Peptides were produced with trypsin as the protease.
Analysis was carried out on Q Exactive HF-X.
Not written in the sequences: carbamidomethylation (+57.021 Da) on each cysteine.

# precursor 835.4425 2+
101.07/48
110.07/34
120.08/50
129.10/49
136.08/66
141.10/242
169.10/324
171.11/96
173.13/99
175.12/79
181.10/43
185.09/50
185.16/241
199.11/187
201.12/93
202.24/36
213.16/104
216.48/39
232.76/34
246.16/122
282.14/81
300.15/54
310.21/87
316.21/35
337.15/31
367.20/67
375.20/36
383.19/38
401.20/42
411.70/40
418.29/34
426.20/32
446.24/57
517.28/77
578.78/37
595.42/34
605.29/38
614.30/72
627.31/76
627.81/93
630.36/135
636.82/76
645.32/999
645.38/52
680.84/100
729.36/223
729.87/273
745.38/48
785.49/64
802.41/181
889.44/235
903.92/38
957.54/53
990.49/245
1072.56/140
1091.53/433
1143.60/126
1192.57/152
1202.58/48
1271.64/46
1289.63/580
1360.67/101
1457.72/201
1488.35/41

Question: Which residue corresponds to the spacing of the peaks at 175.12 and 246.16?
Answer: With a residue mass of 71.04, alanine (A) matches the gap of 71.04.

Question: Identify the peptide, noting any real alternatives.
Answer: LVPAPTTTSGDLAAEAR (secure, 99%)

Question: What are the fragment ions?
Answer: 141.10 = int. PA-CO | 169.10 = int. PA | 171.11 = int. PT-CO | 175.12 = y1 | 181.10 = int. PT-H2O | 185.16 = a2 | 199.11 = int. PT | 213.16 = b2 | 246.16 = y2 | 282.14 = int. PTT-H2O | 300.15 = int. PTT | 310.21 = b3 | 367.20 = int. PAPT | 375.20 = y3 | 401.20 = int. PTTT | 446.24 = y4 | 517.28 = y5 | 630.36 = y6 | 645.32 = y13^2 | 680.84 = y14^2 | 729.36 = y15^2 | 729.87 = y15^2 isotope | 745.38 = y7 | 802.41 = y8 | 889.44 = y9 | 990.49 = y10 | 1091.53 = y11 | 1192.57 = y12 | 1289.63 = y13 | 1360.67 = y14 | 1457.72 = y15

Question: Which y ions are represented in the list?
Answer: y1, y2, y3, y4, y5, y6, y7, y8, y9, y10, y11, y12, y13, y14 and y15.

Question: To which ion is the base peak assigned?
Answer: m/z 645.32 is due to y13^2, that is, the last 13 residues (PTTTSGDLAAEAR), charge 2+.

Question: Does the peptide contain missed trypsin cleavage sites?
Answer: None were missed.